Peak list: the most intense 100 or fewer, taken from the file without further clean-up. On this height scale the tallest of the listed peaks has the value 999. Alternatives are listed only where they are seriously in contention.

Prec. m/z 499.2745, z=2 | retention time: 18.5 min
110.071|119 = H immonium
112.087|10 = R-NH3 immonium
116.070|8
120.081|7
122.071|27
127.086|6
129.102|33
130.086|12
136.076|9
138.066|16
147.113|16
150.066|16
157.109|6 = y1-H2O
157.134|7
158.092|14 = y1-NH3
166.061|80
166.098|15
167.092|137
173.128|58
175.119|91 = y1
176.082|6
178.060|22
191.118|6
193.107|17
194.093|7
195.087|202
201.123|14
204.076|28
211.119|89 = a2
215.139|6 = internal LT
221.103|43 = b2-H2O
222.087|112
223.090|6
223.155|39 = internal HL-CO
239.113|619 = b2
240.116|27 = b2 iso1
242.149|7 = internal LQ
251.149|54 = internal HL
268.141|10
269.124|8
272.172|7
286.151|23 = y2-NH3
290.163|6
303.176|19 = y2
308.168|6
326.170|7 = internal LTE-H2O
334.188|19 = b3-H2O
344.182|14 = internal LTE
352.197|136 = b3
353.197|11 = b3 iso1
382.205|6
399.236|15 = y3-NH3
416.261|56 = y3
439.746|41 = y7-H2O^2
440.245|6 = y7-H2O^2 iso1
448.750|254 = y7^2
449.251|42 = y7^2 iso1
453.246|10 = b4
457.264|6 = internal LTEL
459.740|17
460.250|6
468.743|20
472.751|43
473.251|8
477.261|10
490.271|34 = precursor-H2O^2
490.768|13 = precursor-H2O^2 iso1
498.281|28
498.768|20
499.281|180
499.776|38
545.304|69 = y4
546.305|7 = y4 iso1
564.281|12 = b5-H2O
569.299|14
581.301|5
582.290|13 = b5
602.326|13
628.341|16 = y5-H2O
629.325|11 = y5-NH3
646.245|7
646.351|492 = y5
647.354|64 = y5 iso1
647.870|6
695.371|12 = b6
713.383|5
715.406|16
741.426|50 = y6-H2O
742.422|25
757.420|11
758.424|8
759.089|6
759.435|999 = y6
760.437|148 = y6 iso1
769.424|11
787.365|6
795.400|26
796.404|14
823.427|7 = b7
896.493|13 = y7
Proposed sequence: THLTELQR (0.99)
PTMs: none
Mass error: -0.8 ppm
Explained intensity: 72%
Backbone bonds with an ion: 7 of 7
Neutral mass: 996.534 Da

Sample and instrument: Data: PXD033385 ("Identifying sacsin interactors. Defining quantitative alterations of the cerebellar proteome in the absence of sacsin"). Species in the dataset: Homo sapiens and Mus musculus. Sample conditions: strain: C57BL/6; material: cerebellum; genotype: Sacs knockout; extract: whole tissue lysate (8 M urea); method: Orbitrap Exploris 480. Proteolysis: trypsin. The method of fragmentation was HCD.